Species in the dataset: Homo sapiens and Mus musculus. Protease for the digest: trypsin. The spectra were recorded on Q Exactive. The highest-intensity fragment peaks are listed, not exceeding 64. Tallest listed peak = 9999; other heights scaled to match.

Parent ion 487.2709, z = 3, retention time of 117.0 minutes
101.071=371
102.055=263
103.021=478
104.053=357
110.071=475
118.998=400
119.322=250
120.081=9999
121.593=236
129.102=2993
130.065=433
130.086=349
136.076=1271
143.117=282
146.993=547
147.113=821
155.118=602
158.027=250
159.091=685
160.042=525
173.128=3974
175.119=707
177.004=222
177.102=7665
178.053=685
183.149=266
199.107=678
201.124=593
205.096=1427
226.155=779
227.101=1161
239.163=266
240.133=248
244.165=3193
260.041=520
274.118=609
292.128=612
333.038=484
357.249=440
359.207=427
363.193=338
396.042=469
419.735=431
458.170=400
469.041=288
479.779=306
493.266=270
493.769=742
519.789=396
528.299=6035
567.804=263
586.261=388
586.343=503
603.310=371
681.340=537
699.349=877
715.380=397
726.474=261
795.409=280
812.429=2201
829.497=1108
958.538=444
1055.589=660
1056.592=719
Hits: {"GFSIPECQKLLPK": "99%"}
Mass error: +0.3 ppm | Share of listed intensity explained: 72% | Backbone bonds with an ion: 8 of 12 | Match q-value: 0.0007 | Protein: Citrate synthase, mitochondrial (CS, O75390) | Order taken from the database: G1-F2, C7-L10
Fragment assignments:
m/z 101.071: imm(Q)
m/z 102.055: imm(E)
m/z 120.081: imm(F)
m/z 129.102: y1-H2O
m/z 130.086: y1-NH3
m/z 147.113: y1
m/z 173.128: int. SI-CO
m/z 177.102: a2
m/z 199.107: int. PE-CO
m/z 201.124: int. SI
m/z 205.096: b2
m/z 226.155: y2-H2O
m/z 227.101: int. PE
m/z 244.165: y2
m/z 274.118: b3-H2O
m/z 292.128: b3
m/z 357.249: y3
m/z 458.170: int. PECQ
m/z 519.789: y9-NH3^2
m/z 528.299: y9^2
m/z 586.261: int. PECQK
m/z 699.349: int. PECQKL
m/z 829.497: y7
m/z 958.538: y8
m/z 1055.589: y9
m/z 1056.592: y9 M+1